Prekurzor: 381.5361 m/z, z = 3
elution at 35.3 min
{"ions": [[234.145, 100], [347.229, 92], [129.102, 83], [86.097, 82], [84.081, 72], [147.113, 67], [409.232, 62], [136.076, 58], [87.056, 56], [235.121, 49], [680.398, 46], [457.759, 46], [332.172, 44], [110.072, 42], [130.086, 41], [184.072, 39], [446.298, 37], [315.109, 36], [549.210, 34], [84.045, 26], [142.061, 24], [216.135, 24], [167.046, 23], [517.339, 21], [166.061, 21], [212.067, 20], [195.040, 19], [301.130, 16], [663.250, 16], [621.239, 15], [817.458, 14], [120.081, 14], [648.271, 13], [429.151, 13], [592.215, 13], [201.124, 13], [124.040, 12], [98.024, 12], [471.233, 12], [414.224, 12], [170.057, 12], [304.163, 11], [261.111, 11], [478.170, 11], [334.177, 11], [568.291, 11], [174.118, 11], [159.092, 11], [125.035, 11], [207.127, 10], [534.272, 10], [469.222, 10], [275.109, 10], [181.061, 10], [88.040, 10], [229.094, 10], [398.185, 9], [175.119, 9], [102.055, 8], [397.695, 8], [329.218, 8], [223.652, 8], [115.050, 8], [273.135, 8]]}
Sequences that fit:
#1 NNPHYAVLSK [99%]
Modifications: none
Formula: C51H79N15O15
Calculated monoisotopic mass: 1141.5880 Da
Intensity explained: 68%
Bonds covered: 8 of 9
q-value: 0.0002
From protein: non-reducing end alpha-L-arabinofuranosidase (PBR_2496, D8DZD6)
Measured neutral mass: 1141.586 Da
Fragment matches: y2 (234.145) | y3 (347.229) | y1-H2O (129.102) | immonium L/I (86.097) | immonium K-NH3 (84.081) | y1 (147.113) | y7^2+ (409.232) | immonium Y (136.076) | a1 (87.056) | int(PH) (235.121) | y6 (680.398) | y8^2+ (457.759) | immonium H (110.072) | y1-NH3 (130.086) | y4 (446.298) | y2-H2O (216.135) | y5 (517.339) | b2-NH3 (212.067) | int(HY) (301.130) | y7 (817.458) | int(LS) (201.124) | int(HYAV) (471.233) | int(YAV) (334.177) | int(PHYAV) (568.291) | y3^2+ (174.118) | int(PHYA) (469.222) | b2 (229.094) | int(PHY) (398.185) | y3-H2O (329.218) | y4^2+ (223.652) | int(HY-CO) (273.135)

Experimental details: Species of origin: Segatella baroniae B14. Sample conditions: strain: B14; material: cells; medium: M2-B. Protease used: trypsin. The spectra come from Q Exactive HF, and fragmentation was by HCD.